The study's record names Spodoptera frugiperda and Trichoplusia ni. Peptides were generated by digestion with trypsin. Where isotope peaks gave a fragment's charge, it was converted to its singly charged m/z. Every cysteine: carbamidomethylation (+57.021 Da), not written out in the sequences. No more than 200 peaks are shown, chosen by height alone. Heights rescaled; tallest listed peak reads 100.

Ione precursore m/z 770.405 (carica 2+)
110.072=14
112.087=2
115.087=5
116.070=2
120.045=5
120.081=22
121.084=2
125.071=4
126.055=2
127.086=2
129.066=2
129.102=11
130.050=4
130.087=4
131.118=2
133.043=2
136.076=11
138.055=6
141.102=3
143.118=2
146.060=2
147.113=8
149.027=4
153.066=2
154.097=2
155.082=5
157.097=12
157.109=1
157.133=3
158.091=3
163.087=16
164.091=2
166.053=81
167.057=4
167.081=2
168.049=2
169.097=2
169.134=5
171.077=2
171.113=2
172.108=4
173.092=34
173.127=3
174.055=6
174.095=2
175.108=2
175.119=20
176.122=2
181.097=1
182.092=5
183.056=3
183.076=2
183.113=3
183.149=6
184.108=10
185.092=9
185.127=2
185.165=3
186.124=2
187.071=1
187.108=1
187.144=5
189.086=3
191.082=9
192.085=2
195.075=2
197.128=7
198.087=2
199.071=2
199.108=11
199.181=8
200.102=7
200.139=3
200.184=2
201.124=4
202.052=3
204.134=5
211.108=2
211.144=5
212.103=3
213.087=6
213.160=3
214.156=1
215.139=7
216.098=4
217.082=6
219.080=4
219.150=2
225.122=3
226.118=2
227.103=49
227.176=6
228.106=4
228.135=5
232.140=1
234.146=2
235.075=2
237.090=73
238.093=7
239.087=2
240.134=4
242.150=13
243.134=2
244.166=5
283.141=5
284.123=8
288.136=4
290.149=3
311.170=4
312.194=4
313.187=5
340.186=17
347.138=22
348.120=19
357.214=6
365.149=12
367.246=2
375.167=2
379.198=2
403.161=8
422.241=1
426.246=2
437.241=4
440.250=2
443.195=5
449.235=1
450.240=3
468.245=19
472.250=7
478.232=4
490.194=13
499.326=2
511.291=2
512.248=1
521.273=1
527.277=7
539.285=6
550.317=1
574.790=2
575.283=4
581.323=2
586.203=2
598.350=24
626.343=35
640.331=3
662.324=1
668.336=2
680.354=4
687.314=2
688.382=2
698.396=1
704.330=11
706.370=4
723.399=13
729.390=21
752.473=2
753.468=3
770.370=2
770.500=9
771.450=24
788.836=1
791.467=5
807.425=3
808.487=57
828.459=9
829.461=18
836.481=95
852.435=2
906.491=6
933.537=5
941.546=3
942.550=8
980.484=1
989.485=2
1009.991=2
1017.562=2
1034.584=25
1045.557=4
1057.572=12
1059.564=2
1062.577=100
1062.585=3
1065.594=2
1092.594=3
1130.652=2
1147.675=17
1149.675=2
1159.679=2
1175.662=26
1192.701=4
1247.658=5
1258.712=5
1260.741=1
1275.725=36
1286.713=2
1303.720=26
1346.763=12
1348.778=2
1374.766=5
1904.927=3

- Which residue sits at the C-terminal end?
  Methionine, i.e. M.

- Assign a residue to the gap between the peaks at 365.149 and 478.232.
  They sit 113.083 apart, and that matches leucine or isoleucine (L/I) (residue mass 113.084).

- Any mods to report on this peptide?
  Yes (oxidation on M13).

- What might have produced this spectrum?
  RPICVPLPEIQAM(ox), 99%

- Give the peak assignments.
  166.05 [y1], 237.09 [y2], 365.15 [y3], 478.23 [y4], 704.33 [y6], 367.25 [b3], 527.28 [b4], 626.34 [b5], 723.40 [b6], 836.48 [b7], 933.54 [b8], 1062.58 [b9], 1175.66 [b10], 1303.72 [b11], 1374.77 [b12], 173.09 [y2-CH4SO], 219.08 [y2-H2O], 347.14 [y3-H2O], 348.12 [y3-NH3], 640.33 [y6-CH4SO], 706.37 [b6-NH3], 1045.56 [b9-NH3], 598.35 [a5], 808.49 [a7], 1034.58 [a9], 1275.73 [a11], 1346.76 [a12], 313.19 [int. IQA], 340.19 [int. LPE], 437.24 [int. PLPE], 468.25 [int. PEIQ], 539.29 [int. PEIQA], 112.09 [immonium R-NH3], 133.04 [immonium C(cam)], 167.06 [y1 isotope], 174.10 [y2-CH4SO isotope], 238.09 [y2 isotope]

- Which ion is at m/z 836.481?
  At m/z 836.481 the ion is b7, which denotes the first 7 residues (RPICVPL), charge 1+.

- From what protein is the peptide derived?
  Transcription initiation factor TFIID subunit 2 (LOC118266818, A0A9R0D0T0, Spodoptera frugiperda), residues 972 to 984; number of other genes with the same peptide: 3.